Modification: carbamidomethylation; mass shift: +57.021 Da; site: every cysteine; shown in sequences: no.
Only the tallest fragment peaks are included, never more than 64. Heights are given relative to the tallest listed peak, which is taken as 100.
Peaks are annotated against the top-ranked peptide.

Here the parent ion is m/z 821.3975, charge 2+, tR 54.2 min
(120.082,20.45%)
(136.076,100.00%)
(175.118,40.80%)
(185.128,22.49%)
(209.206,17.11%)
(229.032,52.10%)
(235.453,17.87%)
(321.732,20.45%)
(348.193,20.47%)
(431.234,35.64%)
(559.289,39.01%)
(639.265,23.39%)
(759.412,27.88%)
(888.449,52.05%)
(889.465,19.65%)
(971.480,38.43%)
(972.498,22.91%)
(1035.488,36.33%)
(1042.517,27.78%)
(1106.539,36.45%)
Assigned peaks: {"y1+ +R": 175.118, "y5+": 431.234, "y6+ +Q": 559.289, "y8+ +SI": 759.412, "y9+ +E": 888.449, "y10+ +M(ox)": 1035.488, "y11+ +A": 1106.539, "b2+ +AL": 185.128, "b3+ +Y": 348.193, "y10-CH4SO+": 971.480, "y11-CH4SO+": 1042.517, "immonium Y": 136.076}
Top hit: ALYSTAM(ox)ESIQGGAAR (secure, 99%)
Molecular formula: C68H112N20O25S | Monoisotopic mass: 1640.7828 Da | Precursor mass error: -1.4 ppm | Intensity explained: 71% | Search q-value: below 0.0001 | Protein's organism: Homo sapiens

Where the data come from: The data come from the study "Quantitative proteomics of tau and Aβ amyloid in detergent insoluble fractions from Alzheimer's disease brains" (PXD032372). This one is from Homo sapiens. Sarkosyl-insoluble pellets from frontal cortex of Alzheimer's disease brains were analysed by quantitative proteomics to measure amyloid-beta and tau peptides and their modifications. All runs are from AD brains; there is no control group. Proteolysis: trypsin. MS/MS on Orbitrap Eclipse, fragmentation by HCD.